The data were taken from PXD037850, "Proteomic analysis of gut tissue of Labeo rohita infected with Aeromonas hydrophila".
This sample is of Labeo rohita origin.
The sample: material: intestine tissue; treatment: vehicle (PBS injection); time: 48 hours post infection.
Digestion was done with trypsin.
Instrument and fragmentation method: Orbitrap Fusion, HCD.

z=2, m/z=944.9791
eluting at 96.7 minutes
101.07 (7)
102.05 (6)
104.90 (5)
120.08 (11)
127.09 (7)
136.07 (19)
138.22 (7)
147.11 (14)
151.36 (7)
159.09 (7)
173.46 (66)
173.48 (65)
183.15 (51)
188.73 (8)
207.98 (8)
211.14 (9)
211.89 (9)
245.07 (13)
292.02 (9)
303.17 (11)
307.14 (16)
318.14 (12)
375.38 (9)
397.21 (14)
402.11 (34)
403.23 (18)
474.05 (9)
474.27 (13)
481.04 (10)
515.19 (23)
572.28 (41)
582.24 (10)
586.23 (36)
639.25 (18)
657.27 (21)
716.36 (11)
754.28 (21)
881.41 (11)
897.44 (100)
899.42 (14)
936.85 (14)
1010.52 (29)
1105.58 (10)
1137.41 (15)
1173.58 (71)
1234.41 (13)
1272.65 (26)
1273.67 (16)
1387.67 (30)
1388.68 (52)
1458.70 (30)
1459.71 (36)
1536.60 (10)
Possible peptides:
* YGPIADVYIPLDFYSR (0.99)
Formula: C91H129N19O25
Explained intensity: 38%
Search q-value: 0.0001
Measured neutral mass: 1887.944 Da
Stretches of unproven order: Y1-P3, P10-D12, F13-R16
Explained peaks:
897.44  y7
1173.58  y9
572.28  y4
1459.71  y12 iso1
1387.67  y11
1458.70  y12
1010.52  y8
1272.65  y10
136.07  imm(Y)
397.21  PIAD internal
318.14  b3
716.36  b7
120.08  imm(F)